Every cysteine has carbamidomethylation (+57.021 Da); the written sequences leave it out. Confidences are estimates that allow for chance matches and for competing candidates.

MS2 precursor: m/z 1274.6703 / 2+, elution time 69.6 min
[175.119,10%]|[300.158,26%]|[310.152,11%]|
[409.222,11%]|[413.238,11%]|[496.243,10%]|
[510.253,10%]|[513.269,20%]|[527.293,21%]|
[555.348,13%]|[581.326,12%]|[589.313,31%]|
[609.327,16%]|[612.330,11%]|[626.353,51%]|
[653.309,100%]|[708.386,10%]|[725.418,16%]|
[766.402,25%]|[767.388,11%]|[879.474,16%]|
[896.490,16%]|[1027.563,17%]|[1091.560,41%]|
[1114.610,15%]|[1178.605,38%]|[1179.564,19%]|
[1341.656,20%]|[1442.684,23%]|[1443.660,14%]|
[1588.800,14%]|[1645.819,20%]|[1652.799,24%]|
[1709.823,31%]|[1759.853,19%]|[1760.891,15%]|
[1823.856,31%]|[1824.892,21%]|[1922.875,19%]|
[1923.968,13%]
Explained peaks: y6 (653.309) | b6 (626.353) | y10 (1091.560) | y11 (1178.605) | y6-64 (589.313) | b3 (300.158) | y7 (766.402) | b16-17 (1652.799) | y13 (1442.684) | b5 (527.293) | y12 (1341.656) | y10-64 (1027.563) | b9 (896.490) | y8 (879.474) | b7 (725.418) | b6-17 (609.327) | b4 (413.238) | y4 (409.222) | y3 (310.152) | b5-17 (510.253) | b7-17 (708.386)
First choice: ADIINVVNGPITYSPDILPM[Oxidation]VGPH
How sure: likely, 80%
Close rivals: ADIINVVNGPITYSPDILP[Oxidation]MVGPH (unlikely, 20%)
Neutral mass: 2547.326 Da

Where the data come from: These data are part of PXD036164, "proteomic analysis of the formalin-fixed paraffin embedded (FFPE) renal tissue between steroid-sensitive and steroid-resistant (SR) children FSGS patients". Organism: Homo sapiens. Experimental condition: material: kidney biopsy, formalin-fixed paraffin-embedded; clinical group: focal segmental glomerulosclerosis (children). Proteins were proteolysed with trypsin. Run on Q Exactive HF, fragmented with HCD.